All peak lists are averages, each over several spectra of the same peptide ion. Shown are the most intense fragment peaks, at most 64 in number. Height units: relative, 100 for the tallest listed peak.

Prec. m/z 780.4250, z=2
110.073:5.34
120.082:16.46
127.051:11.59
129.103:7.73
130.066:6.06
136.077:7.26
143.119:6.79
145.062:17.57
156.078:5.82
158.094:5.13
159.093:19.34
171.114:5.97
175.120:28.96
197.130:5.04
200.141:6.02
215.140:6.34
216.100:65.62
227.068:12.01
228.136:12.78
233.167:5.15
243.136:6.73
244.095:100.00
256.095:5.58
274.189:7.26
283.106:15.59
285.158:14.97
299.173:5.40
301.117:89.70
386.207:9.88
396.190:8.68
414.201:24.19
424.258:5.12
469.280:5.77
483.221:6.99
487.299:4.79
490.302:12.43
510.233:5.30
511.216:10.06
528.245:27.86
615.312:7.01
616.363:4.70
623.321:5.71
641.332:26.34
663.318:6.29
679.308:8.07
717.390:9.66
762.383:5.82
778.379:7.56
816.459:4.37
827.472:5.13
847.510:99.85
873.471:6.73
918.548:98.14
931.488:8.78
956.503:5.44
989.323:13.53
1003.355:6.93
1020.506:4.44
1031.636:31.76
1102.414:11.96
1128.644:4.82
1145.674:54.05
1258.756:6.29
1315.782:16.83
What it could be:
1. (cm)-DAGLNIAPFITLTR (prob. 0.99)
Molecular formula: C70H114N18O22
Intensity explained: 39%
Stretches of unproven order: D1-A2, P8-I10, T11-T13
Interpreted peaks:
- y1, 175.120
- y4, 490.302
- y7, 847.510
- y7 2+, 424.258
- y8, 918.548
- y9, 1031.636
- y10, 1145.674
- y11, 1258.756
- y12, 1315.782
- y1-NH3, 158.094
- y10-NH3, 1128.644
- b2-H2O, 227.068
- b5-H2O, 511.216
- int. GLN, 285.158
- int. NIA, 299.173
- immonium F, 120.082

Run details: Taxon: Escherichia coli. Ions fragmented via HCD.